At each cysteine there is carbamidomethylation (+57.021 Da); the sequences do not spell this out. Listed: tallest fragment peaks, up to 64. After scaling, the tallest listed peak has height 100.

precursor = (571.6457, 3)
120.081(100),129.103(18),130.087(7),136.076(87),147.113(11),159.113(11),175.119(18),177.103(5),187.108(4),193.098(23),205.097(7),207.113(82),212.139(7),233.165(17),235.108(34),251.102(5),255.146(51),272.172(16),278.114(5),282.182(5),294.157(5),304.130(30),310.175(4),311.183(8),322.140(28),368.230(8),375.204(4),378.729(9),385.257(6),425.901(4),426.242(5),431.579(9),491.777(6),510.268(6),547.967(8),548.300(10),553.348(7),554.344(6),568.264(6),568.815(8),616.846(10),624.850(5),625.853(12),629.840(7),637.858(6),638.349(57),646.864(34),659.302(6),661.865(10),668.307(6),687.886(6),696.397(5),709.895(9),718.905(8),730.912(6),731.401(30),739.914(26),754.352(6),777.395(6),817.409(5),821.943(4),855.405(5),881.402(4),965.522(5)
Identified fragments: 136.076 -> imm(Y) | 159.113 -> SV-CO internal | 175.119 -> y(1) | 187.108 -> SV internal | 207.113 -> a(2) | 235.108 -> b(2) | 251.102 -> YS internal | 255.146 -> y(2)-NH3 | 272.172 -> y(2) | 304.130 -> b(3)-H2O | 311.183 -> PGR internal | 322.140 -> b(3) | 368.230 -> y(3)-NH3 | 378.729 -> y(6)^2+ | 385.257 -> y(3) | 491.777 -> y(8)^2+ | 547.967 -> y(14)^3+ | 548.300 -> y(14)^3+ M+1 | 637.858 -> y(11)-H2O^2+ | 638.349 -> y(11)-NH3^2+ | 646.864 -> y(11)^2+ | 687.886 -> y(12)-NH3^2+ | 696.397 -> y(12)^2+ | 730.912 -> y(13)-H2O^2+ | 731.401 -> y(13)-NH3^2+ | 739.914 -> y(13)^2+ | 965.522 -> y(8)-NH3
Top candidate: AYSVPGRPENTRLPR (almost certain)
Chemical formula: C74H121N25O22; Precursor mass error: +2.0 ppm; Intensity explained: 62%; Cleavages seen: 9 of 14; Source protein: Putative Vitamin B12 transporter BtuB (NITMOv2_1830, A0A0K2GBC1); Precursor neutral mass: 1711.915 Da; Residues whose order the peaks leave open: P5-R7, P8-E9, N10-R12

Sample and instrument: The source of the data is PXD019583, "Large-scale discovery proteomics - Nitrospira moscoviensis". The origin of the sample is Nitrospira moscoviensis. Sample conditions: strain: M-1; genome: NZ_CP011801.1; material: cells; medium: NOB mineral salts medium with nitrite; setting: membrane bioreactor, steady state; extract: membrane protein fraction (DDM solubilised). Peptides were generated by digestion with trypsin. The mass spectrometer used for acquisition was Q Exactive.